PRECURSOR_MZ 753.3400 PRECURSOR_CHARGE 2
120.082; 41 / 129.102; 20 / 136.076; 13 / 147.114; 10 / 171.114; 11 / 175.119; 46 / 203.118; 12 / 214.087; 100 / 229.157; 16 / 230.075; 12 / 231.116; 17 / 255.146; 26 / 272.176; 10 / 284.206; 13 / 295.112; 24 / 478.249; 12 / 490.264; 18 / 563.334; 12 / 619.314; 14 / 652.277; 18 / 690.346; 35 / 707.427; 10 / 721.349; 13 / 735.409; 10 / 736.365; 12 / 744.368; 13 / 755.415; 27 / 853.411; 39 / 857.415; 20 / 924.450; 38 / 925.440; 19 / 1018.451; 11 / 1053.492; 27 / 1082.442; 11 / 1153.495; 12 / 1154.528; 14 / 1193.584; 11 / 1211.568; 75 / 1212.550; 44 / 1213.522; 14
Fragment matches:
175.119,y1
490.264,y4
619.314,y5
690.346,y6
853.411,y7
924.450,y8
1053.492,y9
1154.528,y10
1211.568,y11
295.112,b2
231.116,b2-CH4SO
120.082,F immonium
136.076,Y immonium
Best match: FM[Oxidation]GTEAYAESIDR, almost certain, 99%
Modifications: oxidation on M2
Mass error: +10.0 ppm
Explained intensity: 45%
Cleavages seen: 9 of 12
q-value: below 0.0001
Residues whose order the peaks leave open: F1-M2, S10-D12

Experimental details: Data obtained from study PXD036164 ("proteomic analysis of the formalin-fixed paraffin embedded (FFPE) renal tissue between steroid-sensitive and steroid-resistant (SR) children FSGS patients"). Organism of origin: Homo sapiens. Cleavage enzyme: trypsin. The mass spectrometer used was Q Exactive HF, with HCD as the fragmentation method.